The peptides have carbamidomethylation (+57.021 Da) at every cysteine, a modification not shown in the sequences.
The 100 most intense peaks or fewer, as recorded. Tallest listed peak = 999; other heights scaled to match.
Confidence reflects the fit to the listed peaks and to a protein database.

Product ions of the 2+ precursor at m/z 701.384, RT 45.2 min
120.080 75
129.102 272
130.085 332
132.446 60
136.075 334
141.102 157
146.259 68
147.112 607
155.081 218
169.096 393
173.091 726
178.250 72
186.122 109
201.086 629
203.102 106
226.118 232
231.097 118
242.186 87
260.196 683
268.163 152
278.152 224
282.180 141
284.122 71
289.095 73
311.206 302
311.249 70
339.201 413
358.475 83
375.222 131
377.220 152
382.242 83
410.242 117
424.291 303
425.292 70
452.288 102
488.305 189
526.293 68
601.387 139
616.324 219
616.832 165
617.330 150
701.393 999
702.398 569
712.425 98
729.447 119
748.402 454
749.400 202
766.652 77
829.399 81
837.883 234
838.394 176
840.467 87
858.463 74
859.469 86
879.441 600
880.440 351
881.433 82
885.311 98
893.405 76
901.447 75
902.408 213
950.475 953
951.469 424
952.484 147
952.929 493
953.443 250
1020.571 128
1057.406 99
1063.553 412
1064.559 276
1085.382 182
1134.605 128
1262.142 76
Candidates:
  LGPALAMGNTVVMK | confident
Bonds covered: 9 of 13
Protein: Aldehyde dehydrogenase domain-containing protein (alh-1, Q20780)
Protein positions: 189-202
Protein's organism: Caenorhabditis elegans
Measured neutral mass: 1400.753 Da
Order taken from the database: L1-G2, G8-V11
Peak labels: 950.475 (y9) | 147.112 (y1) | 879.441 (y8) | 748.402 (y7) | 339.201 (b4) | 1063.553 (y10) | 880.440 (y8 M+1) | 130.085 (y1-NH3) | 424.291 (a5) | 311.206 (a4) | 1064.559 (y10 M+1) | 129.102 (y1-H2O) | 226.118 (int GPA) | 278.152 (y2) | 616.324 (y12^2+) | 749.400 (y7 M+1) | 616.832 (y12^2+ M+1) | 268.163 (b3) | 377.220 (y3) | 617.330 (y12^2+ M+2) | 282.180 (int PAL) | 1134.605 (y11) | 452.288 (b5) | 425.292 (a5 M+1)

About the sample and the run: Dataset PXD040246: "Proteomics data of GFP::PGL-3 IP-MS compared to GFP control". Species of origin: Caenorhabditis elegans. Recorded for this sample: material: embryos; treatment: heat stress (26 °C); extract: GFP-Trap immunoprecipitation. Peptides were produced with trypsin as the protease. Run on Orbitrap Exploris 480, fragmented with HCD.